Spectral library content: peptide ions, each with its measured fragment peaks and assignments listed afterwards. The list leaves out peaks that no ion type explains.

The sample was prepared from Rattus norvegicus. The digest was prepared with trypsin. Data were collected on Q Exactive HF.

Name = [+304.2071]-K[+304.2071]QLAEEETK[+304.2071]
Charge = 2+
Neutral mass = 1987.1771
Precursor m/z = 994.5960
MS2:
305.215   0.455 cleaved tag
451.320   0.658 y1
552.368   0.599 y2
681.410   0.491 y3
737.517   1.000 b1
810.453   0.483 y4
865.574   0.577 b2
939.496   0.384 y5
950.665   0.187 a3
978.659   0.646 b3
1010.533   0.688 y6
1049.696   0.681 b4
1123.616   0.384 y7
1178.741   0.615 b5
1251.674   0.516 y8
1307.784   0.511 b6
1436.825   0.635 b7
1537.873   0.315 b8
Conf.: 99%

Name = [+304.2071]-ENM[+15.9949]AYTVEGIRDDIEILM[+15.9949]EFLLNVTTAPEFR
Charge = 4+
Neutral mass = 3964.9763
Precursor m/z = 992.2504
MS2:
120.081   0.108 F immonium
136.076   0.038 Y immonium
175.119   0.038 y1
261.127   0.033 int. LM[+15.9949]
277.086   0.103 int. M[+15.9949]E
322.188   0.077 y2
390.170   0.063 int. LM[+15.9949]E
548.283   0.214 y4
619.320   0.099 y5
695.336   0.042 b3
720.368   0.133 y6
766.373   0.050 b4
821.416   0.379 y7
920.484   0.126 y8
929.438   0.035 b5
1017.502   0.038 y9-NH3
1030.484   0.028 b6
1034.528   0.291 y9
1111.543   0.030 b7-H2O
1130.590   0.039 y10-NH3
1147.612   0.191 y10
1258.599   0.042 b8
1260.697   0.074 y11
1407.765   0.034 y12
1750.856   0.036 b13-CH4SO
1814.856   0.144 b13
1927.941   0.191 b14
1992.988   0.165 b15-CH4SO
2028.986   0.035 a15
2038.968   0.047 b15-H2O
2056.984   1.000 b15
2106.069   0.137 b16-CH4SO
2152.050   0.046 b16-H2O
2170.069   0.895 b16
2219.152   0.102 b17-CH4SO
2265.141   0.045 b17-H2O
2283.153   0.589 b17
2366.189   0.067 b18-CH4SO
2430.193   0.142 b18
2495.233   0.122 b19-CH4SO
2559.231   0.205 b19
2642.301   0.085 b20-CH4SO
2678.301   0.032 a20
2706.300   0.105 b20
2755.384   0.043 b21-CH4SO
2819.380   0.056 b21
3145.581   0.048 b24
Conf.: 99%

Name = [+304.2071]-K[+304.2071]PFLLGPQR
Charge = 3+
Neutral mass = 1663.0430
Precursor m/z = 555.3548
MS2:
120.081   0.073 F immonium
175.119   0.189 y1
305.215   0.133 cleaved tag
383.204   0.084 y3-NH3
440.225   0.113 y4-NH3
457.252   0.121 y4
570.337   0.100 y5
632.918   0.116 b6^2
683.420   0.072 y6
709.522   0.149 a1
737.517   0.242 b1
830.489   0.069 y7
910.515   0.080 y8-NH3
927.541   1.000 y8
981.639   0.121 b3
1066.727   0.059 a4
1094.721   0.198 b4
1207.807   0.092 b5
1664.050   0.878 prec
Conf.: 99%